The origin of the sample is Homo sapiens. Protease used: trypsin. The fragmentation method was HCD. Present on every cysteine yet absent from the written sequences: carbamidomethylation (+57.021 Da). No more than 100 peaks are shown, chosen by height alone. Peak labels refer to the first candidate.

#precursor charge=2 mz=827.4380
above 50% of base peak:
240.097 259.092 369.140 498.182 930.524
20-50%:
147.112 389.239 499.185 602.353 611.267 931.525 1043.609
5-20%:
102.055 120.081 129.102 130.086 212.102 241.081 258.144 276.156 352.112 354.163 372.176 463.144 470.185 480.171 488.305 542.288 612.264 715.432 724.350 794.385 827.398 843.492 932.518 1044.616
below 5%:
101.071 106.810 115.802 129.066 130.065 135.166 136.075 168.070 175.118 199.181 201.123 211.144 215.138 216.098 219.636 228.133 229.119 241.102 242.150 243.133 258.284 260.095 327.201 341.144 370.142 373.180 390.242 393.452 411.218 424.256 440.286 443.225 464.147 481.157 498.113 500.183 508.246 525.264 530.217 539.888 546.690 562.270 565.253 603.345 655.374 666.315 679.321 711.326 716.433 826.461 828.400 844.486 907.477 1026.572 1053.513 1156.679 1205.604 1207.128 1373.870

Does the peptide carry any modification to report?
Yes. What should be reported: cyclisation to pyroglutamate on the N-terminus.

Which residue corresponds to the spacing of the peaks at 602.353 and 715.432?
Spacing 113.079 -> leucine or isoleucine (L/I), residue mass 113.084.

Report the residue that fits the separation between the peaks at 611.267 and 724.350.
The separation is 113.083, consistent with leucine or isoleucine (L/I) at residue mass 113.084.

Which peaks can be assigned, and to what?
498.182 b(4), 930.524 y(8), 240.097 b(2), 369.140 b(3), 259.092 internal-EE, 389.239 y(3), 931.525 y(8) M+1, 1043.609 y(9), 611.267 b(5), 602.353 y(5), 499.185 b(4) M+1, 147.112 y(1), 715.432 y(6), 1044.616 y(9) M+1, 372.176 internal-EEL, 276.156 y(2), 241.081 internal-EE-H2O, 129.102 y(1)-H2O, 480.171 b(4)-H2O, 130.086 y(1)-NH3, 488.305 y(4), 352.112 b(3)-NH3, 470.185 a(4), 258.144 y(2)-H2O, 212.102 a(2), 354.163 internal-EEL-H2O, 102.055 E immonium, 843.492 y(7), 724.350 b(6), 481.157 b(4)-NH3, 216.098 internal-SQ, 716.433 y(6) M+1, 327.201 internal-LNV, 341.144 a(3), 243.133 internal-EL, 370.142 b(3) M+1, 1026.572 y(9)-NH3, 373.180 internal-EEL M+1, 241.102 b(2) M+1, 260.095 internal-EE M+1, 443.225 internal-SQLN, 242.150 internal-QL, 228.133 internal-LN, 215.138 internal-EL-CO, 201.123 internal-LS, 101.071 Q immonium, 500.183 b(4) M+2, 440.286 internal-LNVL, 390.242 y(3) M+1

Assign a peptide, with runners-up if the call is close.
[Gln->pyro-Glu]-QQEELLSQLNVLEK [high, 99%]

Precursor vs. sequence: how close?
theoretical_mz=827.4383; error=-0.4 ppm.

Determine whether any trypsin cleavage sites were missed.
Missed sites: 0.